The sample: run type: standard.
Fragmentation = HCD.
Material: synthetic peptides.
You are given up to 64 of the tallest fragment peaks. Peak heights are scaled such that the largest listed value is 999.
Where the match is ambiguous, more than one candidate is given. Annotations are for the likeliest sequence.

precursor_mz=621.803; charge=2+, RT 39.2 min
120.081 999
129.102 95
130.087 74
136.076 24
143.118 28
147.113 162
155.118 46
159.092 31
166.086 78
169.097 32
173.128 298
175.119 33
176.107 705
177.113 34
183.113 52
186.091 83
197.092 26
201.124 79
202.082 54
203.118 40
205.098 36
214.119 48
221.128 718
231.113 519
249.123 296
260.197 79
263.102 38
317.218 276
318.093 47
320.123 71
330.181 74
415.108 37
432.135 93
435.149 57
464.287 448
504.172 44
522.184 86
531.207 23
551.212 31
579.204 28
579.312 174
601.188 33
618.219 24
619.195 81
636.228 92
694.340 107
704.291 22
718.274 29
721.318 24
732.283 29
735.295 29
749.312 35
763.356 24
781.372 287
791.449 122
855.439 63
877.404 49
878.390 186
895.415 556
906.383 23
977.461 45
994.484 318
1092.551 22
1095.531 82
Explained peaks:
- 147.113: y1
- 260.197: y2
- 317.218: y3
- 464.287: y4
- 579.312: y5
- 694.340: y6
- 781.372: y7
- 895.415: y8
- 994.484: y9
- 1095.531: y10
- 249.123: b2
- 129.102: y1-18
- 130.087: y1-17
- 763.356: y7-18
- 877.404: y8-18
- 878.390: y8-17
- 977.461: y9-17
- 231.113: b2-18
- 330.181: b3-18
- 221.128: a2
- 173.128: int TV-28
- 183.113: int TV-18
- 201.124: int TV
- 202.082: int NS
- 205.098: int FG
- 214.119: int VN
- 263.102: int DF
- 318.093: int SDD
- 320.123: int DFG
- 432.135: int NSDD
- 435.149: int DDFG
- 120.081: immonium F
Match: FTVNSDDFGIK
Estimated confidence: near certain, 99%
Mods: none
Molecular formula: C56H83N13O19
Monoisotopic mass: 1241.5928 Da
Cleavages seen: 10 of 10
Observed mass: 1241.591 Da
Residues whose order the peaks leave open: none